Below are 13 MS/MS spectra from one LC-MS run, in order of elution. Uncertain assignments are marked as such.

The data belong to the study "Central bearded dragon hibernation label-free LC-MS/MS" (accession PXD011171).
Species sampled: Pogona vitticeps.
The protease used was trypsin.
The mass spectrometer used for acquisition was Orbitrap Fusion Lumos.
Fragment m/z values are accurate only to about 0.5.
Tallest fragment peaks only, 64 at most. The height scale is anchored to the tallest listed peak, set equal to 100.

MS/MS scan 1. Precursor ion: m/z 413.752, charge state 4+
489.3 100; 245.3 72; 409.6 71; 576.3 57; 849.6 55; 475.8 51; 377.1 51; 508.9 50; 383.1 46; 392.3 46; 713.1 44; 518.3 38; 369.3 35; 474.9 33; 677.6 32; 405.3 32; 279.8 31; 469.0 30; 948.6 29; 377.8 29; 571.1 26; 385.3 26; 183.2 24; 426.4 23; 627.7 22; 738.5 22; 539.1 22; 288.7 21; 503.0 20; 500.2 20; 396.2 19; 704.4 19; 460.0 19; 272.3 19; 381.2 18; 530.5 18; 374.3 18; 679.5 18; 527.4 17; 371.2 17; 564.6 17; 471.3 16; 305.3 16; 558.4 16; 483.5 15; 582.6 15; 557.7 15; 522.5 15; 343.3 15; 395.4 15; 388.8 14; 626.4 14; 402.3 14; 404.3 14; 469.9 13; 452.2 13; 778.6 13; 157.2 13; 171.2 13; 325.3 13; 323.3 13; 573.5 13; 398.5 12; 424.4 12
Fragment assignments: no ion series assigned
Sequence: no reliable match
Precursor neutral mass: 1650.979 Da

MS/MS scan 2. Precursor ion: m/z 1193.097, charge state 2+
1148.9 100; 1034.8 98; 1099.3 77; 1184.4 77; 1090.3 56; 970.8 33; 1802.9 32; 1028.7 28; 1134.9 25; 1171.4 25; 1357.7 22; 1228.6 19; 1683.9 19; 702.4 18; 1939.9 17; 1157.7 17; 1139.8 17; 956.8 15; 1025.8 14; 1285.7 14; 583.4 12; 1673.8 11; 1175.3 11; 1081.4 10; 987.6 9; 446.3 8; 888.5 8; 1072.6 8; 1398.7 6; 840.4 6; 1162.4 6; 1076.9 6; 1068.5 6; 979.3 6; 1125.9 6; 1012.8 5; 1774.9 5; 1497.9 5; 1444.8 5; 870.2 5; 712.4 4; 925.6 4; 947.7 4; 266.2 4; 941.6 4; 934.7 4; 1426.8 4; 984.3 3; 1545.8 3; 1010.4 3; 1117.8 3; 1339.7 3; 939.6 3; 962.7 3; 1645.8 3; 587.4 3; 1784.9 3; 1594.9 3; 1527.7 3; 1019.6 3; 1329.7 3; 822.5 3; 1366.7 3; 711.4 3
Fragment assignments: no ion series assigned
Sequence: unidentified
Precursor neutral mass: 2384.179 Da

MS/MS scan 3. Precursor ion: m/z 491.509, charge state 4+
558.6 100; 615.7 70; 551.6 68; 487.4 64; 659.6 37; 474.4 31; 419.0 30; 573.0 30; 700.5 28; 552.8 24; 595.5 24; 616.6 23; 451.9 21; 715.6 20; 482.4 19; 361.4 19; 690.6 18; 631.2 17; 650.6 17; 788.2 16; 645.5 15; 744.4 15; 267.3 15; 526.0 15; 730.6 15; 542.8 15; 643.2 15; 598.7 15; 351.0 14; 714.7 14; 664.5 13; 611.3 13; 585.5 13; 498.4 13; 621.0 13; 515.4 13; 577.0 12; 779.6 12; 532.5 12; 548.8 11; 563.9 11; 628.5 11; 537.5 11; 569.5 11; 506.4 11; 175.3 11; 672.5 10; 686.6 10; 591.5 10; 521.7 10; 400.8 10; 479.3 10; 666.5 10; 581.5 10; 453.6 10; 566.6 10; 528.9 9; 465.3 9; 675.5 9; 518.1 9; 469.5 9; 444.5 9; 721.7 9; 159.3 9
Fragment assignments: no ion series assigned
Sequence: no confident match
Precursor neutral mass: 1962.007 Da

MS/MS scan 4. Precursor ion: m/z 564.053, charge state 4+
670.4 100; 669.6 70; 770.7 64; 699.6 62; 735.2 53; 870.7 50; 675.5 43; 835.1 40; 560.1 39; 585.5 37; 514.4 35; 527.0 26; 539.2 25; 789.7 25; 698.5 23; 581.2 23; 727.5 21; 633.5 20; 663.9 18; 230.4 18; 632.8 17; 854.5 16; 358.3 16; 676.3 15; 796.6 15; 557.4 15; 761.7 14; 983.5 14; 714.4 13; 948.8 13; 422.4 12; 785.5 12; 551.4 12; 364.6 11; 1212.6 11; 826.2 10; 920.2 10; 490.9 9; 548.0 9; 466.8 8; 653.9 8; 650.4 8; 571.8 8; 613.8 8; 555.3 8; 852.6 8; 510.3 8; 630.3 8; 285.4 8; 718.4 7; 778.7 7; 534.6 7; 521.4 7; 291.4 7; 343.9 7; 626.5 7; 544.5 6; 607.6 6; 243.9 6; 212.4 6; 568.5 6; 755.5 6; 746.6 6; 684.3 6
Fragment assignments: no ion series assigned
Sequence: no reliable match
Precursor neutral mass: 2252.183 Da

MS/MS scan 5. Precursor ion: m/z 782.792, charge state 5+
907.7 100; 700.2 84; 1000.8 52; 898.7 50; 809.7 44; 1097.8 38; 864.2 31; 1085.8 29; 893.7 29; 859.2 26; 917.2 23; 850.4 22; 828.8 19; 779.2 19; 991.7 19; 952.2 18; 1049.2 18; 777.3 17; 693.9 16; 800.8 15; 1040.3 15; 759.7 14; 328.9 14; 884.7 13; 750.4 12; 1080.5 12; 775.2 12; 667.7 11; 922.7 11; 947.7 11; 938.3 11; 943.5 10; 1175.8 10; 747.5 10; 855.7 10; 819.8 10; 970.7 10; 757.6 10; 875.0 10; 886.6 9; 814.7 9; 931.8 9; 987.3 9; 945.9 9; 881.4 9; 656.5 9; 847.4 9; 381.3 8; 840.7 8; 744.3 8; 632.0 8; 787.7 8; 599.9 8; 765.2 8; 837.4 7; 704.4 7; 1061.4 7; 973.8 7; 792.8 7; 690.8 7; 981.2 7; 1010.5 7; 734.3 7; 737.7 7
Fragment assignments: no ion series assigned
Sequence: no confident match
Precursor neutral mass: 3908.924 Da

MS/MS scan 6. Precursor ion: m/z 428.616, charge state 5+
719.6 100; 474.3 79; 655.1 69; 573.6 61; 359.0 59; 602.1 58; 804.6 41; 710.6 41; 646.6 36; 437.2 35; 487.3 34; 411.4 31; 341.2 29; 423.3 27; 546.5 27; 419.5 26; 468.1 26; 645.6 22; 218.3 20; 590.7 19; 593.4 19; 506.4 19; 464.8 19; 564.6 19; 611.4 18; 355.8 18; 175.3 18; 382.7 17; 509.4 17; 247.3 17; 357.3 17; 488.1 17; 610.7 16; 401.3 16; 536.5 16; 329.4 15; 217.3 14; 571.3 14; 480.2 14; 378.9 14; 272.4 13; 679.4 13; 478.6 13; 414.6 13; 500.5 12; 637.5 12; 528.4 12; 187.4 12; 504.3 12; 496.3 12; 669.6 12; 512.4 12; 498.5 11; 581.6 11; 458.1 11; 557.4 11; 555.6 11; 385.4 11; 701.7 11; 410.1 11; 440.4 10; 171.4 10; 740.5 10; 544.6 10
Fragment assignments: no ion series assigned
Sequence: none found
Precursor neutral mass: 2138.044 Da

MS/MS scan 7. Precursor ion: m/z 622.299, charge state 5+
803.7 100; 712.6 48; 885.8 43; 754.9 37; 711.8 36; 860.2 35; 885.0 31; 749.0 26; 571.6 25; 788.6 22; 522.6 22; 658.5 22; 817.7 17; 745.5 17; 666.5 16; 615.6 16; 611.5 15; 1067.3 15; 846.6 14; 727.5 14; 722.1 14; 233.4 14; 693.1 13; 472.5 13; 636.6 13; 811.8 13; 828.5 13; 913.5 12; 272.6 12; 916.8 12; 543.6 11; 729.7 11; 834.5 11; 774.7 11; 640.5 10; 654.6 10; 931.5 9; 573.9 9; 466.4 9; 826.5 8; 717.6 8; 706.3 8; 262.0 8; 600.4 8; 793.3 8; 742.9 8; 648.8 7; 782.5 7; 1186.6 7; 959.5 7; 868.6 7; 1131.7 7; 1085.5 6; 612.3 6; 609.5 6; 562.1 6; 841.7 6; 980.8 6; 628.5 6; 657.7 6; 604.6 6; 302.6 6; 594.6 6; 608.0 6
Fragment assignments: no ion series assigned
Sequence: no confident match
Precursor neutral mass: 3106.459 Da

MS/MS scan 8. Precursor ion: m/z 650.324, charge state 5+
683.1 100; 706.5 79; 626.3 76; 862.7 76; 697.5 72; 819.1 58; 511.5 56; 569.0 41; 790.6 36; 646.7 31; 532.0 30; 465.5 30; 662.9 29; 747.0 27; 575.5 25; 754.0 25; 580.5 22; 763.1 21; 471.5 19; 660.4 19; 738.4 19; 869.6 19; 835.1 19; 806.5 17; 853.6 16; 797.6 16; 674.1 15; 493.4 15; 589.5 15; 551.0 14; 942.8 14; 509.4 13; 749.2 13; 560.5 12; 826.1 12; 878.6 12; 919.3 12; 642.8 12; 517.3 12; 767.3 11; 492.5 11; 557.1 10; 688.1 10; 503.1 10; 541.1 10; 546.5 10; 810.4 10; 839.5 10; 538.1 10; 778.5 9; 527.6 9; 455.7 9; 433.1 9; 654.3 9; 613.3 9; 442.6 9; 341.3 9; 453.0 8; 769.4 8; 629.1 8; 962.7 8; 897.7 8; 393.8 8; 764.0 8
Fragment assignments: no ion series assigned
Sequence: unknown
Precursor neutral mass: 3246.584 Da

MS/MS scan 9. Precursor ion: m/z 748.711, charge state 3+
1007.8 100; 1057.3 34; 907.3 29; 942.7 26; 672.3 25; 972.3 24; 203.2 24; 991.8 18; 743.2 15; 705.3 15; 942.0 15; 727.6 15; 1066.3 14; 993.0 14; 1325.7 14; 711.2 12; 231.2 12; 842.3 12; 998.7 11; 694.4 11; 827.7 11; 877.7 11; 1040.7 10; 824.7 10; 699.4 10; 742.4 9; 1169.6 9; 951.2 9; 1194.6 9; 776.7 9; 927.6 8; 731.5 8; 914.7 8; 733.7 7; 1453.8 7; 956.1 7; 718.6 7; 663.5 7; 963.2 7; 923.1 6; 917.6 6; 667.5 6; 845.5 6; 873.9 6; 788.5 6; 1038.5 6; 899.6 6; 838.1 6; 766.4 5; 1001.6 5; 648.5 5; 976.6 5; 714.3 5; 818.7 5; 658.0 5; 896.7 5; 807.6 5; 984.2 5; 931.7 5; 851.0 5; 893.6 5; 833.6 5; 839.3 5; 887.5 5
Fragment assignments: no ion series assigned
Sequence: unknown
Precursor neutral mass: 2243.111 Da

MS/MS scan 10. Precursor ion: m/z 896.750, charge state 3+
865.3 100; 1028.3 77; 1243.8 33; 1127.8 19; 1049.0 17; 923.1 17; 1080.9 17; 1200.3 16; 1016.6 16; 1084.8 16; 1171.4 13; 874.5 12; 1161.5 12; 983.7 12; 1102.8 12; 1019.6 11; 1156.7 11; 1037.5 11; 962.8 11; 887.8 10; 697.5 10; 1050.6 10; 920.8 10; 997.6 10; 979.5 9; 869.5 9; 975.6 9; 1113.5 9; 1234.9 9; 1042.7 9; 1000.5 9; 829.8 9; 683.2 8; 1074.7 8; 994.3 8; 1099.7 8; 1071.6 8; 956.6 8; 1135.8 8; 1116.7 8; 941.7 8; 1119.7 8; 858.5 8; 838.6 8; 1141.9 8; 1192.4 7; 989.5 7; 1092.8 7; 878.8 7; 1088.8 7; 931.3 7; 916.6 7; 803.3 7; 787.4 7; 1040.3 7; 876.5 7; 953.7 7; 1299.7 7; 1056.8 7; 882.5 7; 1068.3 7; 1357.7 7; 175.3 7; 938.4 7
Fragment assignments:
y5: 697.5
y9: 1161.5
y15++: 923.1
y16++ +I: 979.5
y17++ +P: 1028.3
y18++ +L: 1084.8
y19++ +S: 1127.8
y20++ +S: 1171.4
y21++ +G: 1200.3
y22++ +S: 1243.8
y7-NH3: 882.5
Sequence: TTSGSSLPIGINRQDFDSDC[+57.0215]YAQR
ID confidence: probable, 90%
Formula: C111H174N34O42S
Calculated monoisotopic mass: 2687.2246 Da
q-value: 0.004
Precursor neutral mass: 2687.228 Da

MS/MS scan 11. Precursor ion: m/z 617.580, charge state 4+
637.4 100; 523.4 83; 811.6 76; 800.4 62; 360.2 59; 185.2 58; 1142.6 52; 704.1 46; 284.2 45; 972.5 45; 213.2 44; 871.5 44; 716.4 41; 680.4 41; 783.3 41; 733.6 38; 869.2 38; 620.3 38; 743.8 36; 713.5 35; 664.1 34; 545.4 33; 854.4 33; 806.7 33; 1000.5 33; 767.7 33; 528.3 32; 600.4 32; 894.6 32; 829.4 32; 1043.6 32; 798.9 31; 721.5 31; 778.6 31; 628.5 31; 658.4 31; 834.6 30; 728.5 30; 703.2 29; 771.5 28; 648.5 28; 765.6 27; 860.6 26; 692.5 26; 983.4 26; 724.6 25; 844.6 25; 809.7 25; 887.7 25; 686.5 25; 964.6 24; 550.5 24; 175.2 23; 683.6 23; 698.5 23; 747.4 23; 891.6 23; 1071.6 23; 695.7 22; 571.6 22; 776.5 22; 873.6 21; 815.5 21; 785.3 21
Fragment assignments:
y1 +R: 175.2
y3 +GQ: 360.2
y4 +Y: 523.4
y5 +N: 637.4
y6 +Y: 800.4
y7 +A: 871.5
y8 +E: 1000.5
y18+++: 695.7
b2 +LV: 213.2
b3 +A: 284.2
b12++: 628.5
b15++ +VIE: 798.9
b16++ +A: 834.6
y8-NH3: 983.4
a2: 185.2
Sequence: LVAVSKTKPAEMVIEAYNYGQR
ID confidence: confident, 99%
Formula: C110H179N29O33S
Calculated monoisotopic mass: 2466.2941 Da
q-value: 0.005
Precursor neutral mass: 2466.291 Da

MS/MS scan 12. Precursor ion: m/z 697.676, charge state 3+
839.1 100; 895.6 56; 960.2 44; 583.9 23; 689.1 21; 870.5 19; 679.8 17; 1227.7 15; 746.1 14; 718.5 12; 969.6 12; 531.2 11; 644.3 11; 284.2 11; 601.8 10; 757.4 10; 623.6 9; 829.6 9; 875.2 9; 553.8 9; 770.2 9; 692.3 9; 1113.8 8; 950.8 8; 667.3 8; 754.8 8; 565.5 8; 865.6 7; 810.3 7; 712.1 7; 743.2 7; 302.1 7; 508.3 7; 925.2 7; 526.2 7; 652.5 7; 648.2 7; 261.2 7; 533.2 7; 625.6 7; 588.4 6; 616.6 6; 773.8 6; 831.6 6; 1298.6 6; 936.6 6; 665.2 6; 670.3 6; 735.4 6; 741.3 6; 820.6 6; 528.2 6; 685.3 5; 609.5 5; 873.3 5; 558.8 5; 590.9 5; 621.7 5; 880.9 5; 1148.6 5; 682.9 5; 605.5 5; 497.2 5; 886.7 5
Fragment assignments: no ion series assigned
Sequence: no reliable match
Precursor neutral mass: 2090.006 Da

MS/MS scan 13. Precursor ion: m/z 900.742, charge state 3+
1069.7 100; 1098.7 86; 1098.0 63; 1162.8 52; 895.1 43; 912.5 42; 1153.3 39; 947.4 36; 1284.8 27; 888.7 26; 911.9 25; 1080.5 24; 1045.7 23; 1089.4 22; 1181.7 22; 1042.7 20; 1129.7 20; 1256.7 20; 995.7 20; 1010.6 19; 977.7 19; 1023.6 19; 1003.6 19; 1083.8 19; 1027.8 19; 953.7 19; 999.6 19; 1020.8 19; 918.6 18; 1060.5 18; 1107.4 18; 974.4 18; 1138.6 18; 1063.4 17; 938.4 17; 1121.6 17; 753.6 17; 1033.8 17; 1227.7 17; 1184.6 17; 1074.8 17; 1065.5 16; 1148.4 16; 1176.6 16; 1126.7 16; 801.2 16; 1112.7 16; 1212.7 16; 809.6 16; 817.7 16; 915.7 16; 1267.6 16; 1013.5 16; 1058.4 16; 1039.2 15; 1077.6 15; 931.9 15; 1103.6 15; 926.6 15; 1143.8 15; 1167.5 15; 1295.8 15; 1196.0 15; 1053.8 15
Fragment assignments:
y9: 918.6
y10 +F: 1065.5
y14++: 753.6
y18++: 947.4
y20++ +PF: 1069.7
y21++ +G: 1098.0
y22++ +E: 1162.8
y24++ +GM: 1256.7
parent-H2O+++: 895.1
Sequence: MGGMEGPFAGMENLGRFPSGMNLGSR
ID confidence: confident, 99%
Formula: C113H178N34O35S4
Calculated monoisotopic mass: 2699.2077 Da
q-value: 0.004
Precursor neutral mass: 2699.204 Da